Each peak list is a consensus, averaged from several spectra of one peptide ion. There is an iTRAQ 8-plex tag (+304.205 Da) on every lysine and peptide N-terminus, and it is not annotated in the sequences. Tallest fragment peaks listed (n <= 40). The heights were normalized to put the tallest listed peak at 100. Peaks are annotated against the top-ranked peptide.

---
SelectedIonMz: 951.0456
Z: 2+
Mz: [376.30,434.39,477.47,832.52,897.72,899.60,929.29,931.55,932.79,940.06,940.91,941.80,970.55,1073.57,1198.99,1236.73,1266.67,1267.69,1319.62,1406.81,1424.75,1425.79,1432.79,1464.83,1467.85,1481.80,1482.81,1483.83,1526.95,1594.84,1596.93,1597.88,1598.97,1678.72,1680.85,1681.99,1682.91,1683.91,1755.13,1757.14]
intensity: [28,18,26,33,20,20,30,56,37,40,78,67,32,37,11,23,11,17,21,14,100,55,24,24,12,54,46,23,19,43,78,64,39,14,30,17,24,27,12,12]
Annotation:
y5: 899.60
y6: 970.55
y8: 1198.99
y10: 1424.75
b1: 376.30
b2: 477.47
b5: 832.52
b6: 931.55
b8: 1073.57
b9: 1236.73
y1-NH3: 434.39
y10-H2O: 1406.81
b10-H2O: 1319.62
b11-H2O: 1432.79
y10 isotope: 1425.79
Match: ATPEQ(deam)VAAYTLK (99%)
Monoisotopic mass: 1900.0767 Da
Share of listed intensity explained: 37%
Backbone bonds with an ion: 8 of 11
Organism: Arabidopsis thaliana

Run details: The sample was sourced from Arabidopsis thaliana. Fragment ions were generated by CID. Fragments were measured at unit resolution, so match them within 0.5 m/z.